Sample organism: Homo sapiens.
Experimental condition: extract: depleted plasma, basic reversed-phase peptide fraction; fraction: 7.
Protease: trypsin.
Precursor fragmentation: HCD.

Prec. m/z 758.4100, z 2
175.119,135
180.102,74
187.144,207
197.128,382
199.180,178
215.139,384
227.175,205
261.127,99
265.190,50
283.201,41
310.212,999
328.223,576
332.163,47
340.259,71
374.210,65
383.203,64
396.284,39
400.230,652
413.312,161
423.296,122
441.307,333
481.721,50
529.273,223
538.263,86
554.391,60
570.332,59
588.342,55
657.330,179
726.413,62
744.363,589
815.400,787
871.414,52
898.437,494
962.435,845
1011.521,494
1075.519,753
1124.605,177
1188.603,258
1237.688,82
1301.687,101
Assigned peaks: y1 175.119; y3 400.230; y4 529.273; y5 657.330; y6 744.363; y7 815.400; y8 962.435; y8^2 481.721; y9 1075.519; y9^2 538.263; y10 1188.603; y11 1301.687; b2 215.139; b3 328.223; b4 441.307; b5 554.391; y3-17 383.203; y8-64 898.437; y9-64 1011.521; y10-64 1124.605; y11-64 1237.688; b2-18 197.128; b3-18 310.212; b4-18 423.296; a2 187.144; a4 413.312; p-64^2 726.413; internal LL-28 199.180; internal LL 227.175; internal LM(+15.99) 261.127; internal LM(+15.99)A 332.163; internal LLL 340.259; internal LLM(+15.99) 374.210
Suggested sequence: ITLLLM(+15.99)ASQEPQR
Confidence: 99%
Alternative assignments: n/a
Modified residues: oxidation on M6 | Molecular formula: C65H114N18O21S | Source protein: von Willebrand factor (VWF, P04275) | Neutral mass: 1514.805 Da | Order not shown by the fragments: I1-T2, P11-Q12